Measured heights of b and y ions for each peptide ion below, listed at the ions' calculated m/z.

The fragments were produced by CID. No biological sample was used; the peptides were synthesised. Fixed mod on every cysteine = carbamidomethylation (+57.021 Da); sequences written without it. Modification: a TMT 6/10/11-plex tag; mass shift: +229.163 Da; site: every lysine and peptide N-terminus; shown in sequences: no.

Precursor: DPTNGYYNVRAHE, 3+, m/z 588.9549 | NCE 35
256.632 1 y4^2+
285.119 5 y2
345.197 39 b1
356.156 5 y3
363.188 4 y6^2+
442.250 5 b2
444.720 29 y7^2+
512.258 34 y4
526.251 25 y8^2+
543.298 21 b3
554.762 23 y9^2+
611.326 20 y5
611.784 18 y10^2+
657.341 25 b4
662.307 3 y11^2+
705.354 33 b10^2+
710.834 48 y12^2+
714.362 94 b5
725.369 57 y6
740.873 100 b11^2+
809.402 71 b12^2+
877.425 49 b6
888.432 58 y7
1040.489 5 b7
1051.496 4 y8
1108.517 3 y9
1154.532 2 b8

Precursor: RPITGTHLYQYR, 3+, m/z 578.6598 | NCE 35
175.119 7 y1
233.624 2 y3^2+
242.166 2 b2^2+
298.708 3 b3^2+
338.182 7 y2
349.232 5 b4^2+
371.698 2 y5^2+
377.742 12 b5^2+
386.271 12 b1
428.266 7 b6^2+
440.227 32 y6^2+
466.241 32 y3
483.324 61 b2
490.751 7 y7^2+
496.796 100 b7^2+
519.262 10 y8^2+
553.338 76 b8^2+
596.408 8 b3
626.328 7 y10^2+
629.304 90 y4
634.869 41 b9^2+
674.854 14 y11^2+
697.456 5 b4
698.899 68 b10^2+
742.388 76 y5
754.477 8 b5
780.430 69 b11^2+
855.525 12 b6
879.447 15 y6
980.495 3 y7
992.584 3 b7
1037.516 7 y8
1138.564 3 y9
1348.701 3 y11

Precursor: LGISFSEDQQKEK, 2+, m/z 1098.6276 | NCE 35
343.254 6 b1
376.276 10 y1
400.276 14 b2
505.318 8 y2
513.360 19 b3
600.392 15 b4
617.364 3 y6^2+
681.885 1 y7^2+
725.401 3 y8^2+
747.460 12 b5
798.935 6 y9^2+
834.492 9 b6
842.451 14 y10^2+
846.472 8 b11^2+
862.576 19 y3
898.993 4 y11^2+
910.993 26 b12^2+
927.504 31 y12^2+
963.535 20 b7
990.635 11 y4
1078.562 100 b8
1118.693 68 y5
1206.620 9 b9
1233.720 24 y6
1334.679 9 b10
1362.763 9 y7
1449.795 24 y8
1596.863 11 y9
1683.895 24 y10
1691.937 6 b11
1796.979 4 y11
1820.979 13 b12
1854.001 13 y12

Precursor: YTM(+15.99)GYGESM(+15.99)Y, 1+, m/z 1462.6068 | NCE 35
494.281 11 b2
602.213 2 y5
641.317 16 b3
698.338 7 b4
765.276 2 y6
822.297 6 y7
861.401 40 b5
918.423 12 b6
969.333 5 y8
1047.465 100 b7
1070.380 43 y9
1134.497 50 b8
1281.533 46 b9

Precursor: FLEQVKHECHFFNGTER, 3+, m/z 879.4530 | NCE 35
377.239 29 b1
462.231 12 y4
490.323 24 b2
576.274 18 y5
602.379 71 b6^2+
619.365 35 b3
648.775 6 y10^2+
670.908 71 b7^2+
717.304 18 y11^2+
723.342 41 y6
735.429 94 b8^2+
747.424 29 b4
815.445 82 b9^2+
883.974 12 b10^2+
895.933 29 y12^2+
945.468 24 y13^2+
957.508 18 b11^2+
1007.469 35 y8
1009.497 35 y14^2+
1031.043 12 b12^2+
1074.018 29 y15^2+
1088.064 12 b13^2+
1130.560 71 y16^2+
1167.500 59 y9
1203.750 47 b6
1231.620 100 b16^2+
1296.543 29 y10
1340.809 6 b7
1433.602 29 y11

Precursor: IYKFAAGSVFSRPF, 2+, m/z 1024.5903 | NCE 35
343.254 5 b1
419.240 2 y3
484.253 1 y9^2+
506.318 9 b2
605.373 7 b7^2+
648.889 20 b8^2+
653.341 6 y5
698.424 17 b9^2+
752.409 7 y6
771.958 30 b10^2+
815.474 14 b11^2+
839.441 7 y7
853.467 20 y13^2+
863.576 33 b3
893.524 100 b12^2+
896.462 19 y8
942.051 50 b13^2+
967.500 22 y9
1038.537 16 y10
1081.681 23 b5
1152.718 13 b6
1185.605 25 y11
1209.740 7 b7
1296.772 6 b8
1395.840 7 b9
1542.908 17 b10
1629.940 4 b11
1705.926 17 y13